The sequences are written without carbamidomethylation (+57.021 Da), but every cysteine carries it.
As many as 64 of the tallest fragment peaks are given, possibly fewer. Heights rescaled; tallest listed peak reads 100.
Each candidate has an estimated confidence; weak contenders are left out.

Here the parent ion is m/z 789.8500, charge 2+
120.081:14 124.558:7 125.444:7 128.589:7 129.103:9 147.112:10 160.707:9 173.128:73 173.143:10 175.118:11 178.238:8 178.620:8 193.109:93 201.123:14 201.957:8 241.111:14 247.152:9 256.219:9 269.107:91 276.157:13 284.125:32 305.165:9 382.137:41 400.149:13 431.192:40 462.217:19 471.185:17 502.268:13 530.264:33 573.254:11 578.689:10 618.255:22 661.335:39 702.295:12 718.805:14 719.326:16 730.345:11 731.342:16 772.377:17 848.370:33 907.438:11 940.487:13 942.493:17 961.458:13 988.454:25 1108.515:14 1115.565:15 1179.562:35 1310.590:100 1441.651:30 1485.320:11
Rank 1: HMMAFIEQEAN[+0.9840]EK
Match confidence: 0.90
Modifications: deamidation on N11 | Molecular formula: C67H103N17O23S2 | Matched intensity: 50%
Fragment ions: 147.112 [y1], 276.157 [y2], 462.217 [y4], 719.326 [y6], 848.370 [y7], 961.458 [y8], 1108.515 [y9], 1179.562 [y10], 1310.590 [y11], 1441.651 [y12], 269.107 [b2], 400.149 [b3], 471.185 [b4], 618.255 [b5], 731.342 [b6], 988.454 [b8], 129.103 [y1-H2O], 573.254 [y5-H2O], 702.295 [y6-NH3], 382.137 [b3-H2O], 241.111 [a2], 120.081 [imm F]

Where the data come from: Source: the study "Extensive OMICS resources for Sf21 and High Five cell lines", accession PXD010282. Organisms in this study: Spodoptera frugiperda and Trichoplusia ni. The proteins underwent trypsin digestion. The software merged each recognised isotope cluster into one peak at charge 1.